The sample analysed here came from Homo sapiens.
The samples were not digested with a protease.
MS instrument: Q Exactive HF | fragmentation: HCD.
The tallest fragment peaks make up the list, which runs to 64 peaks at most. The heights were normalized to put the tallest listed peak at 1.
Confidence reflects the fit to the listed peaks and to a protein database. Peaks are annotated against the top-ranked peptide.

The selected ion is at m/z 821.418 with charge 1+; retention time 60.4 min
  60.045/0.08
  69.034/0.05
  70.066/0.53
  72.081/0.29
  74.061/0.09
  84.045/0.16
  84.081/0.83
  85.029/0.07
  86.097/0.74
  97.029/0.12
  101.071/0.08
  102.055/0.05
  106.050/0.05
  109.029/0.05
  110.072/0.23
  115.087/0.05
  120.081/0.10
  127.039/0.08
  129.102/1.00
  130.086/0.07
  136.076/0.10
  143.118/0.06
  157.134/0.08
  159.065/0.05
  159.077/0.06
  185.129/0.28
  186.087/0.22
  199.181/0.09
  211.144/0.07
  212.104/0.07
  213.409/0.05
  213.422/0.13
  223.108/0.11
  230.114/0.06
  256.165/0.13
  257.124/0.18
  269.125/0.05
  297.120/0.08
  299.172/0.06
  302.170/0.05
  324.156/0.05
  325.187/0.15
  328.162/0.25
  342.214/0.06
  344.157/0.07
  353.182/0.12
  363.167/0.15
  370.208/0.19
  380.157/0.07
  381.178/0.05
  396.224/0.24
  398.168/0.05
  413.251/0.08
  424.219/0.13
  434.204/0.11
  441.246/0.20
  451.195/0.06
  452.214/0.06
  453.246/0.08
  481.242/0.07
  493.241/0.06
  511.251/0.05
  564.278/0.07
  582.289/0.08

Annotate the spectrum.
223.108 y2, 324.156 y3, 381.178 y4, 452.214 y5, 185.129 b2, 256.165 b3, 370.208 b4, 441.246 b5, 363.167 y4-H2O, 434.204 y5-H2O, 353.182 b4-NH3, 424.219 b5-NH3, 481.242 b6-NH3, 582.289 b7-NH3, 157.134 a2, 342.214 a4, 413.251 a5, 212.104 int(AGT-H2O), 230.114 int(AGT), 257.124 int(AAN), 328.162 int(AANA), 344.157 int(NAGT), 74.061 T immonium, 86.097 L/I immonium, 120.081 F immonium

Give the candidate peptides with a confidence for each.
* LAANAGTGF - very high

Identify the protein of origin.
Amyloid beta precursor like protein 2 (APLP2, Q06481), residues 37 to 45.

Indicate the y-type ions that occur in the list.
y2, y3, y4 and y5.